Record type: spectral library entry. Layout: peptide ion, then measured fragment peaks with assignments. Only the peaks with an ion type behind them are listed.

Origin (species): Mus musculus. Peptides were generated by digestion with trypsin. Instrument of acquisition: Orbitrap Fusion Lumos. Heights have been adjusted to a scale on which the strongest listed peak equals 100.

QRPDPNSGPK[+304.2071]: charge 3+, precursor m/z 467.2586
(268.140,17) <b2-NH3+>
(285.167,12) <b2+>
(305.214,32) <intact tag>
(451.320,91) <y1+>
(479.236,7) <b4-H2O+>
(480.220,17) <b4-NH3+>
(497.246,68) <b4+>
(548.372,100) <y2+>
(594.298,13) <b5+>
(605.393,17) <y3+>
(692.424,6) <y4+>
(708.340,13) <b6+>
(777.363,6) <b7-H2O+>
(824.400,5) <a8+>
(835.369,4) <b8-NH3+>
(852.395,7) <b8+>
Reliability: 0.99